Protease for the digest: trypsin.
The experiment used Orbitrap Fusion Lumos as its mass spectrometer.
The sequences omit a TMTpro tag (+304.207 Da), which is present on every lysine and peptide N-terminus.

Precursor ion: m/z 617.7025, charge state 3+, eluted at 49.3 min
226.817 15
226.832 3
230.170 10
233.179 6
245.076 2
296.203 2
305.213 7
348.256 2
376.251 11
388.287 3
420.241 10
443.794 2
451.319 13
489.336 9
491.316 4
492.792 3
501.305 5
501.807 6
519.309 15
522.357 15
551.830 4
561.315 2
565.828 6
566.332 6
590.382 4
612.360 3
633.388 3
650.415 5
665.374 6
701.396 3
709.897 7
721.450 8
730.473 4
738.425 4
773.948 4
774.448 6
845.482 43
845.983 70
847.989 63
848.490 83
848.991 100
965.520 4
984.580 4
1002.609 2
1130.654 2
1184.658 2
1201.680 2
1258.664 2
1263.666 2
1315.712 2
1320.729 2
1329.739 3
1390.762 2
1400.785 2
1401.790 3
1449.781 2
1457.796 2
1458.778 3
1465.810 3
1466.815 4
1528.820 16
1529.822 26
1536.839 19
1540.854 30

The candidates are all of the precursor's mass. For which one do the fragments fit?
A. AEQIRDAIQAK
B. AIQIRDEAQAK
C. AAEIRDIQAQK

The peptide is AIQIRDEAQAK (B). How many b and y ions match? 9 for A, 18 for B and 6 for C.

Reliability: 99%
Labelled peaks:
305.21 cleaved tag
348.26 a1
376.25 b1
443.79 b5²⁺
451.32 y1
489.34 b2
492.79 b6-NH3²⁺
501.31 b6²⁺
501.81 b6²⁺ M+1
522.36 y2
561.32 y7²⁺
565.83 b7²⁺
566.33 b7²⁺ M+1
633.39 y3-NH3
650.42 y3
665.37 b9²⁺
721.45 y4
730.47 b4
738.43 y10²⁺
965.52 y6
984.58 b6-NH3
1130.65 b7
1184.66 b8-NH3
1201.68 b8
1329.74 b9
1400.79 b10
1401.79 b10 M+1